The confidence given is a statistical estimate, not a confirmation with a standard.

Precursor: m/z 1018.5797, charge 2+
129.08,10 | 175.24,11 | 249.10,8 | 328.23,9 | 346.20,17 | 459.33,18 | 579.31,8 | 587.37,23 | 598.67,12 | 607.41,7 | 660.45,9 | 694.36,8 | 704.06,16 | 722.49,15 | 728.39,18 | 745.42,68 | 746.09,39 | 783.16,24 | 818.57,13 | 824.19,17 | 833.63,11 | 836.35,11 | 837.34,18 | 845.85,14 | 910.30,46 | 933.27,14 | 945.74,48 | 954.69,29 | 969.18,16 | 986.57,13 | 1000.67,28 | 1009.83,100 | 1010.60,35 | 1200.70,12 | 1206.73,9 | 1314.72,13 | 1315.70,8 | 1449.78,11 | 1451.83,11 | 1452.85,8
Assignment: VASLTLHNKELQDKLQAK, 0.99
Mods: none; Chemical formula: C89H154N26O28; Mass error: +1.1 ppm; Intensity explained: 55%; Cleavages seen: 12 of 17; From protein: Ankycorbin (Rai14, Q9EP71); Precursor neutral mass: 2035.145 Da
Ion assignments:
- precursor-H2O 2+, 1009.83
- b17 2+, 945.74
- b16 2+, 910.30
- y13 2+, 783.16
- y5, 587.37
- y4, 459.33
- y3, 346.20
- y17 2+, 969.18
- b7, 722.49
- y11, 1314.72
- b8-H2O, 818.57
- y10, 1200.70
- y14 2+, 833.63
- b13, 1449.78
- b8, 836.35
- y12, 1451.83
- y1-H2O, 129.08
- y3-H2O, 328.23
- b11, 1206.73
- y11 isotope, 1315.70
- a7, 694.36
- y12 isotope, 1452.85

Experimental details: Organism: Mus musculus. Experimental condition: strain: TX1072 female embryonic stem cell line or derived clone; material: embryonic stem cell nuclear extract; extract: anti-FLAG immunoprecipitation, on-bead digest. The enzyme used for digestion was trypsin. Instrument: Orbitrap Fusion (fragmentation by HCD). Low-resolution MS/MS; allow 0.5 m/z on fragment masses.